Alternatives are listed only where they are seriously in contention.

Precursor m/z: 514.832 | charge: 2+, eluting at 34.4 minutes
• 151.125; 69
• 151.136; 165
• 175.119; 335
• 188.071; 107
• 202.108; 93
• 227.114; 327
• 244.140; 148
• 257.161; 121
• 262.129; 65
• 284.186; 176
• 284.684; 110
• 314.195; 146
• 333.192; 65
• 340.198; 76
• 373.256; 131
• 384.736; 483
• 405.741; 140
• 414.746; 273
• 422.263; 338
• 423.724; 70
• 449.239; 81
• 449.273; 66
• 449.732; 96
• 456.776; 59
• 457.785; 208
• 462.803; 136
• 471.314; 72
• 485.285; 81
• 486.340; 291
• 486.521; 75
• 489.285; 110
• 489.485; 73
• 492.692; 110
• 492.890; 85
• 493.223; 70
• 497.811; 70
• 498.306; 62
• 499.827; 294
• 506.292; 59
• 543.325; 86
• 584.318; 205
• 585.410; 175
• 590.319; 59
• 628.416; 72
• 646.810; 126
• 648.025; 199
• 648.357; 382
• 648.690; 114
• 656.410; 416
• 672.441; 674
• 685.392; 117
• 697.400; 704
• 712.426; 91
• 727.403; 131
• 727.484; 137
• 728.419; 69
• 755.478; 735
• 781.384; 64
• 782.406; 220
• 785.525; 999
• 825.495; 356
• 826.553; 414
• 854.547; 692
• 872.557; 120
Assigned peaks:
175.119  y1
373.256  y3
486.340  y4
585.410  y5
672.441  y6
785.525  y7
471.314  y8²⁺
244.140  b2
543.325  b5
656.410  b6
755.478  b7
854.547  b8
257.161  y2-NH3
462.803  y8-NH3²⁺
227.114  b2-NH3
340.198  b3-NH3
628.416  a6
727.484  a7
826.553  a8
Shortlist: {"SRLSVIVVR": 0.99}
Molecular formula: C45H85N15O12
Explained intensity: 47%
Bonds covered: 8 of 8
Protein match: Piwi-like protein 4 (PIWIL4, Q7Z3Z4)
Position in protein: 724-732
Neutral mass: 1027.649 Da
Order taken from the database: none

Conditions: Organism of origin: Homo sapiens. Recorded for this sample: material: CD34-enriched hematopoietic progenitor cells from mobilized blood; clinical group: benign (no hematological malignancy); extract: HLA class I peptides (W6/32 immunoaffinity); method: nano-LC-MS/MS, Orbitrap Fusion Lumos, CID, positive. Peptides analyzed as is, no protease digest. MS/MS fragmentation: CID.